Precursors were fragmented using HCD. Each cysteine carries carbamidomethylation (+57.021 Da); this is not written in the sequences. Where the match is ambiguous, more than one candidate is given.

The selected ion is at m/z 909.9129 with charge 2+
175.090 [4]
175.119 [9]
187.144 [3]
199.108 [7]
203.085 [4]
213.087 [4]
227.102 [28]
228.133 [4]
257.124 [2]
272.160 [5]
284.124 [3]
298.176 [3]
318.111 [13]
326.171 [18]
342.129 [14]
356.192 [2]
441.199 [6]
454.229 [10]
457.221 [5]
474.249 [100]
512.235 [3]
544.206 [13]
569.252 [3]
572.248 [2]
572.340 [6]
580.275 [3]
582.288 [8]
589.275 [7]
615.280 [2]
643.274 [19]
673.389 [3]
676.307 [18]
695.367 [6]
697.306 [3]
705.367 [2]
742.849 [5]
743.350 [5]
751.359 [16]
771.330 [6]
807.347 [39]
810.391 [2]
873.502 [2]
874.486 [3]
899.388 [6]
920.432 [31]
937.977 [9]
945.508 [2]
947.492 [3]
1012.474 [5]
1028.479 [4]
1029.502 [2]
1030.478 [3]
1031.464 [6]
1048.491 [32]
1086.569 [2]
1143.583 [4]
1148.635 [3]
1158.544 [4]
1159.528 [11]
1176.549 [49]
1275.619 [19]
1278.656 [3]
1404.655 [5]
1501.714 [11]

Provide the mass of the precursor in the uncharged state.
1817.811 Da, calculated as (m/z − 1.00728) × 2.

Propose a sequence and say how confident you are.
MADPEVQQIMSDPAMR
Probability: 99%

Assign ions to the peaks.
175.09 a2 | 175.12 y1 | 199.11 internal-PE-CO | 203.09 b2 | 213.09 internal-DP | 227.10 internal-PE | 228.13 internal-VQ | 257.12 internal-QQ | 284.12 internal-ADP | 318.11 b3 | 326.17 internal-PEV | 342.13 internal-DPE | 356.19 internal-VQQ | 441.20 internal-DPEV | 454.23 internal-PEVQ | 457.22 y4-NH3 | 474.25 y4 | 544.21 b5 | 572.25 y5-NH3 | 582.29 internal-PEVQQ | 589.28 y5 | 615.28 a6 | 643.27 b6 | 676.31 y6 | 695.37 internal-PEVQQI | 742.85 y13-NH3 2+ | 743.35 y13-NH3 2+ iso1 | 751.36 y13 2+ | 771.33 b7 | 807.35 y7 | 899.39 b8 | 920.43 y8 | 1012.47 b9 | 1030.48 y9-H2O | 1031.46 y9-NH3 | 1048.49 y9 | 1158.54 y10-H2O | 1159.53 y10-NH3 | 1176.55 y10 | 1275.62 y11 | 1404.66 y12 | 1501.71 y13

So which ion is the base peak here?
The peak at m/z 474.249 is assigned to y4, which represents the last 4 residues (PAMR), charge 1+.